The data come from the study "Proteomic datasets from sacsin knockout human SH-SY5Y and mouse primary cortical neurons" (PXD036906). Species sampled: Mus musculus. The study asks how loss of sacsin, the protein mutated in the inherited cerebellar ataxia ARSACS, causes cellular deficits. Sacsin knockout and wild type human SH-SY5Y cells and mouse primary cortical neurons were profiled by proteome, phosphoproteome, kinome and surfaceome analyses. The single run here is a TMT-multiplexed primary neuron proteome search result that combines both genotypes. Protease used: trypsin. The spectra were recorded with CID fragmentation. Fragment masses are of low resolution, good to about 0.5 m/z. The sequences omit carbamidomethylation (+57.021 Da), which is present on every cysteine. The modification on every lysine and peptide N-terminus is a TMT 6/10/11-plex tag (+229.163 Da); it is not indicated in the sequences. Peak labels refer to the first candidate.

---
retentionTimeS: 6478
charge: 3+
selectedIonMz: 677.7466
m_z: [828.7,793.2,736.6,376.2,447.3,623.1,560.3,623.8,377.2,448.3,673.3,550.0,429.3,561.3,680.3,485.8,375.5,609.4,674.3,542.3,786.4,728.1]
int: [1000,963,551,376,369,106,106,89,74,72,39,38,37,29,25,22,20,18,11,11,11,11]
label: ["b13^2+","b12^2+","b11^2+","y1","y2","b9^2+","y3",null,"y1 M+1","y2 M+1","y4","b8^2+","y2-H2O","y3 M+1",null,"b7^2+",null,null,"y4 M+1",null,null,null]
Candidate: PSSNLLEQFILLAK [highly likely]
Chemical formula: C89[13C]8H161N19[15N]2O25
Bonds covered: 7 of 13
Source protein: COP9 signalosome complex subunit 7b (Cops7b, Q8BV13)
Protein positions: 7-20
Protein's organism: Mus musculus
Residues the ladder does not order: P1-E7